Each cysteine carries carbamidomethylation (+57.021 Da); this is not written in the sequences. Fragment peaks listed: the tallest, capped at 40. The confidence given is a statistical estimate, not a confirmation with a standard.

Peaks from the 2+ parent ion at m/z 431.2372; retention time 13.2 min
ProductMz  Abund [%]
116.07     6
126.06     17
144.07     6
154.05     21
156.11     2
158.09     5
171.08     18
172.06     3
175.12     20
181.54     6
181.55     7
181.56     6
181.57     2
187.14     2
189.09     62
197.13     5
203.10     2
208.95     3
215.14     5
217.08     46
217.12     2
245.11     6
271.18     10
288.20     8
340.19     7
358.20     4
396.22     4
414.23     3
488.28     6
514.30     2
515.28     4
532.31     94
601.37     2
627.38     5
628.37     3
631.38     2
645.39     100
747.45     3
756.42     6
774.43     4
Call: SEITE[Methyl]LR
Match probability: 90%
Other candidates: n/a
Modifications: methylation on E5
Calculated monoisotopic mass: 860.4603 Da
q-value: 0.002
Precursor neutral mass: 860.460 Da
Fragment annotation:
| m/z | ion |
|---|---|
| 158.09 | y1-NH3 |
| 175.12 | y1 |
| 187.14 | int IT-CO |
| 189.09 | a2 |
| 197.13 | int IT-H2O |
| 215.14 | int IT |
| 217.08 | b2 |
| 217.12 | int TE[Methyl]-CO |
| 245.11 | int TE[Methyl] |
| 271.18 | y2-NH3 |
| 288.20 | y2 |
| 340.19 | int ITE[Methyl]-H2O |
| 358.20 | int ITE[Methyl] |
| 414.23 | y3-NH3 |
| 514.30 | y4-H2O |
| 515.28 | y4-NH3 |
| 532.31 | y4 |
| 627.38 | y5-H2O |
| 628.37 | y5-NH3 |
| 645.39 | y5 |
| 756.42 | y6-H2O |
| 774.43 | y6 |

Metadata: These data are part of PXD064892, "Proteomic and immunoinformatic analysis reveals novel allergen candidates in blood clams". Lyophilized clam soft tissue; 2D gel spots excised, Coomassie stained, in-gel trypsin digested, C18 StageTip desalted; nanoLC (EASY-nLC 1000, C18) coupled to Q Exactive HF MS/MS. In-solution S-Trap digests run on Orbitrap Exploris 240. The peptides come from proteins digested with trypsin. Instrument used: Orbitrap Exploris 240.